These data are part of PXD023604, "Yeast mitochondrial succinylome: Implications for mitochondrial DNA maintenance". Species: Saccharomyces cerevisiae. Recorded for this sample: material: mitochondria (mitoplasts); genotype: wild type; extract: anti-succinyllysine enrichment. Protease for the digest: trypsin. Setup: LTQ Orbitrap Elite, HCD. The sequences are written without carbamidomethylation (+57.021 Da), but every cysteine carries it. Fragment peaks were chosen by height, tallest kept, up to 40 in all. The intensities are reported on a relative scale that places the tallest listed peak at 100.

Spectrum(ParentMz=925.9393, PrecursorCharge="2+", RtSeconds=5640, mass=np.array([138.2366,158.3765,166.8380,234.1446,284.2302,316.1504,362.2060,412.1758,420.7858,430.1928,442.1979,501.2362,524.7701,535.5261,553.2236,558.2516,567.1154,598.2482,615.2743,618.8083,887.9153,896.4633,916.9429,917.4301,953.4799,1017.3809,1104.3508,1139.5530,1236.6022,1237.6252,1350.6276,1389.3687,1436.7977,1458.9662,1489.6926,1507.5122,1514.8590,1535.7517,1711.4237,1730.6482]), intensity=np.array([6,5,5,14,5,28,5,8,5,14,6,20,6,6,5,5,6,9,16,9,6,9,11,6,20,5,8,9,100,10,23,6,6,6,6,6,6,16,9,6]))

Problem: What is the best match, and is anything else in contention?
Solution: SK(+100.02)NANPWGGYSQVQSK (prob. 0.99)

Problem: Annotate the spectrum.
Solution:
y2 +SK: 234.1446
y3 +Q: 362.2060
y8: 896.4633
y9 +G: 953.4799
y10 +W: 1139.5530
y11 +P: 1236.6022
y11(2+): 618.8083
y12 +N: 1350.6276
y14 +NA: 1535.7517
b2 +SK(+100.02): 316.1504
b3 +N: 430.1928
b4 +A: 501.2362
b5 +N: 615.2743
b13: 1489.6926
b3-18: 412.1758
b5-17: 598.2482
p-18(2+): 916.9429
p-17(2+): 917.4301

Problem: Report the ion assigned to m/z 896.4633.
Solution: Identity of m/z 896.4633: y8 - the last 8 residues (GYSQVQSK), charge 1+.

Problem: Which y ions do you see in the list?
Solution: y2, y3, y8, y9, y10, y11, y12 and y14.